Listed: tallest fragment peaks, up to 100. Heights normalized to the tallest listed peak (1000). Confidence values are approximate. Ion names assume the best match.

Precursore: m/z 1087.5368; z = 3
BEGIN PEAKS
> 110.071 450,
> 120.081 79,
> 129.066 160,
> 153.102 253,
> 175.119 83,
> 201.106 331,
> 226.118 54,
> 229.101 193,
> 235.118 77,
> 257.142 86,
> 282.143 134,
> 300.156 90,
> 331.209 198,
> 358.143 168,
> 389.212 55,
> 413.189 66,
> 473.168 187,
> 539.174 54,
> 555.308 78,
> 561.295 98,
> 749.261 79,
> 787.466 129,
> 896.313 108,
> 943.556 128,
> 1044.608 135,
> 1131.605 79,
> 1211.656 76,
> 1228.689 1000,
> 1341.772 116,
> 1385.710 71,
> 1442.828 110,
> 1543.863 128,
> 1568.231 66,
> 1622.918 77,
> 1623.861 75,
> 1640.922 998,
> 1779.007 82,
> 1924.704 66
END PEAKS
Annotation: 175.119 [y1+]; 331.209 [y3+]; 561.295 [y5+]; 787.466 [y7+]; 943.556 [y9+]; 1044.608 [y10+]; 1228.689 [y12+]; 1341.772 [y13+]; 1442.828 [y14+]; 1543.863 [y15+]; 1640.922 [y16+]; 129.066 [b2+]; 1211.656 [y12-NH3+]; 1622.918 [y16-H2O+]; 226.118 [int GAP]; 235.118 [int HP]; 282.143 [int PTT-H2O]; 300.156 [int PTT]; 110.071 [imm(H)]; 120.081 [imm(F)]
Top hit: AGAPM(+15.99)EDMEFIQFHPTTLPSTGVLITEGVR
Confidence: tentative
Could also be: AGAPMEDM(+15.99)EFIQFHPTTLPSTGVLITEGVR - tentative
Localization is not certain.
Neutral mass: 3259.589 Da

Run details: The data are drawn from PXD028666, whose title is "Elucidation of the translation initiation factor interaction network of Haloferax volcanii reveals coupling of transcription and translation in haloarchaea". Derived from Haloferax volcanii. The study maps the protein-protein interaction network of archaeal translation initiation factors and RNA polymerase subunits in Haloferax volcanii. N-terminally His6-tagged baits were overproduced in deletion or wild-type strains, affinity isolated under high salt, and co-isolated proteins identified by LC-MS/MS, with DHFR-overproducing and empty-vector strains as negative controls, in three biological replicates. Recorded for this sample: material: cytoplasmic extract, nickel affinity eluate; extract: His6-tag co-affinity isolation, tryptic digest. The protease used was trypsin. Instrument = LTQ Orbitrap Velos; fragmentation = HCD.